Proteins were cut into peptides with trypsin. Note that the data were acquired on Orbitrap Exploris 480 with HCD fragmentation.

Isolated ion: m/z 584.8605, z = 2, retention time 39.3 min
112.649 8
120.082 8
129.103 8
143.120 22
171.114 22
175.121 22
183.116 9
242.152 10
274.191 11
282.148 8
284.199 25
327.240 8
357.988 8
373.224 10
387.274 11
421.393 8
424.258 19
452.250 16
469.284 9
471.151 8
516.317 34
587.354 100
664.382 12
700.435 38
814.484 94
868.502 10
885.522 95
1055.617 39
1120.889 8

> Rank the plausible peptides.
1. LGLANLAELVR 99%

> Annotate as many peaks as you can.
- a2, 143.120
- b2, 171.114
- y1, 175.121
- internal GLA, 242.152
- y2, 274.191
- b3, 284.199
- y3, 387.274
- b5-NH3, 452.250
- b5, 469.284
- y4, 516.317
- y5, 587.354
- y6, 700.435
- y7, 814.484
- y8-NH3, 868.502
- y8, 885.522
- y10, 1055.617

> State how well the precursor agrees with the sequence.
theoretical_mz=584.8561; error=+7.6 ppm.

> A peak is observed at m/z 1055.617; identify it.
Identity of m/z 1055.617: y10 - the last 10 residues (GLANLAELVR), charge 1+.